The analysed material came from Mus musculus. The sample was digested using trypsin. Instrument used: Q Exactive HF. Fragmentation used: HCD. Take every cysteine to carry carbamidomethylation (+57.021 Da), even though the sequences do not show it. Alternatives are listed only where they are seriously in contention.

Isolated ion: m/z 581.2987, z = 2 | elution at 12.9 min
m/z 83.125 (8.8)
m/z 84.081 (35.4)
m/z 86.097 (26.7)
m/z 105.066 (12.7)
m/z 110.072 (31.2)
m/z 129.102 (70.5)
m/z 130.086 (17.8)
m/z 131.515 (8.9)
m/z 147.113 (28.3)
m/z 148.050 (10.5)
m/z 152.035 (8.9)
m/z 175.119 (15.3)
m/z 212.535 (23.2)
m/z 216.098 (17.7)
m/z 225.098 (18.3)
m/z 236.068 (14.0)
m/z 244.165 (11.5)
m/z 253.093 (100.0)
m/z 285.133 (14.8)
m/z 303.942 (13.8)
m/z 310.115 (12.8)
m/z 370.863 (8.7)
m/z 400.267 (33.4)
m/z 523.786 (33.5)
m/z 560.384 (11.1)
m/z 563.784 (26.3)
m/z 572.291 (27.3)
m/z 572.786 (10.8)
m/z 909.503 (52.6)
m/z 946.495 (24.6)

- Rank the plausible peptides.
  1) DHGEYKATLK - 99%

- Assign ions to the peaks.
  84.08,imm(K-17)
86.10,imm(L/I)
110.07,imm(H)
129.10,y1-18
130.09,y1-17
147.11,y1
225.10,a2
253.09,b2
310.12,b3
523.79,y9^2
572.29,parent-18^2
572.79,parent-17^2
909.50,y8

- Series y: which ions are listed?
  y1, y8 and y9.

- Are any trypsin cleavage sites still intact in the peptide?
  No cut occurred after K6, so the count is 1.

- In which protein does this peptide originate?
  Myomesin 2 (Myom2, Q14BI5), residues 1194 to 1203.